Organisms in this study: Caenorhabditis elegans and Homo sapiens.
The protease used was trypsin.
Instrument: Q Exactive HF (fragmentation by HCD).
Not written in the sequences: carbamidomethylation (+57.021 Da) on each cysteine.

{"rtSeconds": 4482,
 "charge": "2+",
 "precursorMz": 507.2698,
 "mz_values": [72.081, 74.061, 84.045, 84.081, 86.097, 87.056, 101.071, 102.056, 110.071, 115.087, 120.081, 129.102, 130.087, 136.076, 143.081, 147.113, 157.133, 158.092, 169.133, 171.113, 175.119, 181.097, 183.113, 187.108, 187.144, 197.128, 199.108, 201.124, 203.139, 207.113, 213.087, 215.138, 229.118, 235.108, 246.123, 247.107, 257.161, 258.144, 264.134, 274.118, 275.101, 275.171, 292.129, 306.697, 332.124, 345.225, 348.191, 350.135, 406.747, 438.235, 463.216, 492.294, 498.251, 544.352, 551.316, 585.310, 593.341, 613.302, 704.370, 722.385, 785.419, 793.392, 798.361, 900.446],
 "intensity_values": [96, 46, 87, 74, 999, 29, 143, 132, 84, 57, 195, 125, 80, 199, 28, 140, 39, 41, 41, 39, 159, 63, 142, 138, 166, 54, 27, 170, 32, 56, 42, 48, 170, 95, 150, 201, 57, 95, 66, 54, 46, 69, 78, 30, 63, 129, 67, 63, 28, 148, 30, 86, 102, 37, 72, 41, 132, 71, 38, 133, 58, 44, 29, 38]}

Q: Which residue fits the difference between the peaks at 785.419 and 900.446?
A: The residue mass of asparagine (N) with deamidation is 115.027, which matches the gap of 115.027.

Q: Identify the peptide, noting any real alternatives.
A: LN[+0.9840]SFIYQK [secure]

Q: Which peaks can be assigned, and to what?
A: y1 = 147.113, y2 = 275.171, y3 = 438.235, y4 = 551.316, y6 = 785.419, y7 = 900.446, b2 = 229.118, b4 = 463.216, y1-H2O = 129.102, y1-NH3 = 130.087, y2-H2O = 257.161, y2-NH3 = 258.144, a2 = 201.124, int(N[+0.9840]SF-H2O) = 332.124, int(SFI) = 348.191, int(N[+0.9840]SF) = 350.135, immonium Q-NH3 = 84.045, immonium K-NH3 = 84.081, immonium L/I = 86.097, immonium Q = 101.071, immonium F = 120.081, immonium Y = 136.076